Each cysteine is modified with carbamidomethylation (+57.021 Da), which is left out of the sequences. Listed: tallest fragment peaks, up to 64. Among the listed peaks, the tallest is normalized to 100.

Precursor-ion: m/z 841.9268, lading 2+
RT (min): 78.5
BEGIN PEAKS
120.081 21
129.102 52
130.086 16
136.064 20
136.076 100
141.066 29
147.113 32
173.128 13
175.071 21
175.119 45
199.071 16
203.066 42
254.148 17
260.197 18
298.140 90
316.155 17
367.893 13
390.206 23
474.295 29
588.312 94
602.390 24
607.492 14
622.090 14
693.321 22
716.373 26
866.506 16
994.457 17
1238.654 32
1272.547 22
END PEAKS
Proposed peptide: DSIESGDITYKDVLK 99%
PTMs: none | Theoretical neutral mass: 1681.8410 Da | Mass error: -1.2 ppm | Matched intensity: 54% | Bond coverage: 8 of 14 | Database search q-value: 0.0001 | From protein: Protein UshA [includes: UDP-sugar hydrolase and 5'-nucleotidase] (ushA, B4F1P5) | Species: Proteus mirabilis
Annotated peaks: 147.113 y1, 260.197 y2, 474.295 y4, 602.390 y5, 866.506 y7, 1238.654 y11, 203.066 b2, 316.155 b3, 129.102 y1-H2O, 130.086 y1-NH3, 298.140 b3-H2O, 175.071 a2, 136.076 imm Y

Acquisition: Species in the dataset: Candida albicans and Proteus mirabilis HI4320. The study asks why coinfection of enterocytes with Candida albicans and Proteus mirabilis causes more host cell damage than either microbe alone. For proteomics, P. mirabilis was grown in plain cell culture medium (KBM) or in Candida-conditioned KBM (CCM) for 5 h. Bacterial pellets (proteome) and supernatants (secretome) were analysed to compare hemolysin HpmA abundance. The enzyme used for digestion was trypsin. Source instrument: Q Exactive HF.